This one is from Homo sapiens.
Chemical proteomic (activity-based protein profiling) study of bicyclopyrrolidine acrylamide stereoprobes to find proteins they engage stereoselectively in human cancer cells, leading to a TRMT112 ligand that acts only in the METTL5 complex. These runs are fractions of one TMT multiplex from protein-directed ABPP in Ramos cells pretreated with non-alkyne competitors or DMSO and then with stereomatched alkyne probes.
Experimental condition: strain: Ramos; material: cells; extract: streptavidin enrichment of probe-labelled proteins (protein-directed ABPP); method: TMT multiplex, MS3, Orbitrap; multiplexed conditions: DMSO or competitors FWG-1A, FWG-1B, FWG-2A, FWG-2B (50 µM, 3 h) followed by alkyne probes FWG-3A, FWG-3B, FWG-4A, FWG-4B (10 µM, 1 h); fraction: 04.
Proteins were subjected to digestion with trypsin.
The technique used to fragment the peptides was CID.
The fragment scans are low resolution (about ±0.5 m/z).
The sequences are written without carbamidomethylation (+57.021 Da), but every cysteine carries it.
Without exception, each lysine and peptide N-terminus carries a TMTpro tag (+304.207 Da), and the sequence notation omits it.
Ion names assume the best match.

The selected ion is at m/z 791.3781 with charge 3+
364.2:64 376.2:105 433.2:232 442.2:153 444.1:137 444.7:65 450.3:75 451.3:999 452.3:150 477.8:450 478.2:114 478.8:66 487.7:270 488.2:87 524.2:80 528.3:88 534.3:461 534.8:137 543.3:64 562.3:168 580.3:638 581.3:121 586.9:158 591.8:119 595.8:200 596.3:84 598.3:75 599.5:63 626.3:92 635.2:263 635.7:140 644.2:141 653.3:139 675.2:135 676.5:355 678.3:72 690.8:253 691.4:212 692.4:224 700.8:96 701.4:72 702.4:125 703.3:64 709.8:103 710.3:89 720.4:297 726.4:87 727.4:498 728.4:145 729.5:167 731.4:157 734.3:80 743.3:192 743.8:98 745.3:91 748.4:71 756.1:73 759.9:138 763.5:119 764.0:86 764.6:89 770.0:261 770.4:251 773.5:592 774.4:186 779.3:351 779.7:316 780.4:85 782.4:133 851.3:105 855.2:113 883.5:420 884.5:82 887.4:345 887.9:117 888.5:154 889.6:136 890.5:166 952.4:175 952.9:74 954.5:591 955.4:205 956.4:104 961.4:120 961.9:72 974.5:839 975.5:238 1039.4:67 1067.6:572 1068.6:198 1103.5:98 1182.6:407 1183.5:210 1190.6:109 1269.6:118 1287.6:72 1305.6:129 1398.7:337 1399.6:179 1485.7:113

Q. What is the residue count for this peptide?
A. Peptide length = 16 residues.

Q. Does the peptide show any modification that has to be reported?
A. Yes, it bears oxidation on M14.

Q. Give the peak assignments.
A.
  451.3 y(1)
  580.3 y(2)
  727.4 y(3)
  364.2 y(3)++
  887.4 y(4)
  974.5 y(5)
  487.7 y(5)++
  1103.5 y(6)
  1190.6 y(7)
  595.8 y(7)++
  1305.6 y(8)
  653.3 y(8)++
  709.8 y(9)++
  745.3 y(10)++
  376.2 b(1)
  433.2 b(2)
  562.3 b(3)
  720.4 b(5)
  883.5 b(6)
  954.5 b(7)
  477.8 b(7)++
  1067.6 b(8)
  534.8 b(8)++
  1182.6 b(9)
  591.8 b(9)++
  1269.6 b(10)
  635.2 b(10)++
  1398.7 b(11)
  1485.7 b(12)
  743.3 b(12)++
  1287.6 y(8)-H2O
  702.4 b(5)-H2O
  887.9 b(14)-H2O++
  952.4 b(15)-H2O++
  692.4 a(5)
  961.4 b(15)++ or y(14)-H2O++
  452.3 y(1) M+1
  581.3 y(2) M+1
  703.3 b(5)-H2O M+1
  728.4 y(3) M+1
  884.5 b(6) M+1
  955.4 b(7) M+1
  975.5 y(5) M+1
  1068.6 b(8) M+1
  1183.5 b(9) M+1
  1399.6 b(11) M+1

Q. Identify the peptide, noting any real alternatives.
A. AGEGTYALDSESCM[+15.9949]EK
Posterior probability: 0.99

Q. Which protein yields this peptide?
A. Pescadillo homolog (PES1, O00541), residues 260 to 275.

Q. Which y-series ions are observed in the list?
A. y1, y2, y3, y4, y5, y6, y7, y8, y9 and y10.

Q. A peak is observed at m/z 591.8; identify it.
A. m/z 591.8 is identified as b(9)++, representing the first 9 residues (AGEGTYALD), charge 2+.